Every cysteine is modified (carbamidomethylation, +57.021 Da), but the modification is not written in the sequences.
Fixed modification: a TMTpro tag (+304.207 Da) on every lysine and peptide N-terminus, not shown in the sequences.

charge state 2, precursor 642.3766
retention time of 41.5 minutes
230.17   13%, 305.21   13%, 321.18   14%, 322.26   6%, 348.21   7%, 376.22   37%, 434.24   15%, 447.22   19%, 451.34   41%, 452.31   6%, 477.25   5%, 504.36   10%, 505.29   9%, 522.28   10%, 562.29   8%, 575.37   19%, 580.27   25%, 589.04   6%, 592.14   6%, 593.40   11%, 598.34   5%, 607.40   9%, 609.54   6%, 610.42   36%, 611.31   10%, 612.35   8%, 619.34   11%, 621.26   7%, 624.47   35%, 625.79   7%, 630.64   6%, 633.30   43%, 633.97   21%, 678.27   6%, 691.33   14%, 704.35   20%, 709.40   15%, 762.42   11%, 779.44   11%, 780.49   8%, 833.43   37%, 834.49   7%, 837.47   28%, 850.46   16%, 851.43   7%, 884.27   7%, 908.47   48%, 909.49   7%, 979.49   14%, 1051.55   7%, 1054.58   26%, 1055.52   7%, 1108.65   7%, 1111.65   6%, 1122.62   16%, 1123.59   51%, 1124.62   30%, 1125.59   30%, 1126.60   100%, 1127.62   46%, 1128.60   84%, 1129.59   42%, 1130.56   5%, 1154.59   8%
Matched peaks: 451.34 y1, 580.27 y2, 709.40 y3, 837.47 y5, 908.47 y6, 376.22 b1, 447.22 b2, 504.36 b3, 575.37 b4, 704.35 b5, 833.43 b6, 434.24 y1-NH3, 562.29 y2-H2O, 691.33 y3-H2O, 762.42 y4-H2O, 348.21 a1, 633.30 precursor-H2O++, 452.31 y1 iso1, 834.49 b6 iso1, 909.49 y6 iso1
Suggested sequence: AAGAEEK (secure)
Mods: only the fixed ones
Formula: C43[13C]14H96N10[15N]4O18
Calculated monoisotopic mass: 1282.7378 Da
Precursor error: +0.7 ppm
Backbone bonds with an ion: 6 of 6
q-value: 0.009
From protein: E3 SUMO-protein ligase CBX4 (CBX4, O00257)
Location: 313-319
Precursor neutral mass: 1282.739 Da
Residues whose order the peaks leave open: none

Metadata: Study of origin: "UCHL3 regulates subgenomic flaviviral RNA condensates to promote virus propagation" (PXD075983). Origin (species): Homo sapiens. Cleavage enzyme: trypsin. Peptides were fragmented with CID and the spectra were recorded on Q Exactive HF. Expect fragment mass errors of up to 0.5 m/z.